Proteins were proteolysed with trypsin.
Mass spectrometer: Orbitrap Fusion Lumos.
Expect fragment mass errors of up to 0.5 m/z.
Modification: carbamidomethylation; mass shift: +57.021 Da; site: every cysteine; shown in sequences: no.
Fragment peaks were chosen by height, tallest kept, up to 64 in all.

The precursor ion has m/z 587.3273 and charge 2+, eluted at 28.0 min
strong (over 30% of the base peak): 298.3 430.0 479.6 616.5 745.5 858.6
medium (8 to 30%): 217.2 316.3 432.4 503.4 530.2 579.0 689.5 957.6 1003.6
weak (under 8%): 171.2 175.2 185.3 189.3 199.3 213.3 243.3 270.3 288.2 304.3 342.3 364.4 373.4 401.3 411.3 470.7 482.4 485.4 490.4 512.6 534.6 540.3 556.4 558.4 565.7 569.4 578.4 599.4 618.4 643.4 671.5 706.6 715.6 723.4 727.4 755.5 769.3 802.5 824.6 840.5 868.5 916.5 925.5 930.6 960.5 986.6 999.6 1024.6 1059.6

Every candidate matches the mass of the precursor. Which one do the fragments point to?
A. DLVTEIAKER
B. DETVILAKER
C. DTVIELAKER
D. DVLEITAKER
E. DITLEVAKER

C, i.e. DTVIELAKER. b and y ions matched to peaks: 11 for A, 9 for B, 17 for C, 7 for D and 7 for E.

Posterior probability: 0.99
Peak identities:
  175.2 y1
  189.3 a2
  199.3 b2-H2O
  217.2 b2
  288.2 a3
  298.3 b3-H2O
  304.3 y2
  316.3 b3
  401.3 a4
  411.3 b4-H2O
  430.0 y7(2+)
  432.4 y3
  479.6 y8(2+)
  485.4 y4-H2O
  503.4 y4
  530.2 y9(2+)
  540.3 b5-H2O
  558.4 b5
  599.4 y5-NH3
  616.5 y5
  671.5 b6
  727.4 y6-H2O
  745.5 y6
  840.5 y7-H2O
  858.6 y7
  957.6 y8
  999.6 b9